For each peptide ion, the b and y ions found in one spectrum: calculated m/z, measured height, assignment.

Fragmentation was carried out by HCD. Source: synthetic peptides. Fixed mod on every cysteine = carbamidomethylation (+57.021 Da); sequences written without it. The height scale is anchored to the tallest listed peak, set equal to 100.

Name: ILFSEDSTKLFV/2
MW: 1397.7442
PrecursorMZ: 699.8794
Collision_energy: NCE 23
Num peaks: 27
118.0863 10 y1
227.1754 81 b2
265.1547 56 y2
374.2438 19 b3
378.2387 6 y3
461.2758 6 b4
506.3337 8 y4
511.2637 15 b9(2+)
513.2611 2 y9(2+)
567.8057 26 b10(2+)
586.7953 34 y10(2+)
590.3184 8 b5
607.3813 4 y5
641.3399 32 b11(2+)
643.3373 7 y11(2+)
694.4134 10 y6
705.3454 7 b6
792.3774 3 b7
809.4404 25 y7
893.4251 6 b8
938.4829 19 y8
1021.5201 33 b9
1025.5150 56 y9
1134.6041 100 b10
1172.5834 96 y10
1281.6725 18 b11
1285.6675 8 y11

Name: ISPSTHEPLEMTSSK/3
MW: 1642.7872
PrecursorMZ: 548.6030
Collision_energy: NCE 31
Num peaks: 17
147.1128 5 y1
201.1234 26 b2
234.1448 5 y2
321.1768 6 y3
422.2245 9 y4
446.7259 23 y8(2+)
553.2650 17 y5
579.7766 8 y10(2+)
630.3005 10 y11(2+)
673.8165 17 y12(2+)
682.3076 16 y6
722.3428 100 y13(2+)
765.8589 40 y14(2+)
795.3917 4 y7
892.4445 43 y8
1021.4871 11 y9
1158.5459 5 y10

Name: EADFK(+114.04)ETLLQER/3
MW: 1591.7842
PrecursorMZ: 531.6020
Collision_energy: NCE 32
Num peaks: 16
175.1190 12 y1
201.0870 3 b2
273.1557 5 y4(2+)
304.1616 11 y2
316.1139 2 b3
329.6978 1 y5(2+)
432.2201 58 y3
545.3042 100 y4
565.8118 5 y8(2+)
639.3461 2 y9(2+)
658.3882 39 y5
705.3203 2 b5
759.4359 26 y6
888.4785 18 y7
935.4105 2 b7
1048.4945 1 b8

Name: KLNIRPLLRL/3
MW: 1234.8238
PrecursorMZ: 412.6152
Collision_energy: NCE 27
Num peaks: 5
313.2108 2 b5(2+)
440.8082 3 y7(2+)
497.8297 57 y8(2+)
554.3717 100 y9(2+)
611.4239 6 y5

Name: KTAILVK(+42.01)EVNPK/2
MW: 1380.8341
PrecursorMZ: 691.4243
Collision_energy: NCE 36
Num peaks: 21
147.1128 25 y1
230.1499 15 b2
244.1656 100 y2
301.1870 11 b3
358.2085 53 y3
414.2711 18 b4
457.2769 31 y4
527.3552 12 b5
586.3195 25 y5
626.4236 14 b6
756.4250 49 y6
796.5291 11 b7
855.4935 57 y7
925.5717 14 b8
968.5775 72 y8
1024.6401 8 b9
1081.6616 22 y9
1138.6830 7 b10
1152.6987 35 y10
1235.7358 3 b11
1253.7463 24 y11

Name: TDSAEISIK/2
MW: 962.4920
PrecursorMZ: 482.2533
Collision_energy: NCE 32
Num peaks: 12
147.1128 22 y1
217.0819 74 b2
260.1969 10 y2
304.1139 7 b3
347.2289 33 y3
375.1510 3 b4
460.3130 21 y4
504.1936 2 b5
589.3555 29 y5
660.3926 25 y6
747.4247 100 y7
862.4517 27 y8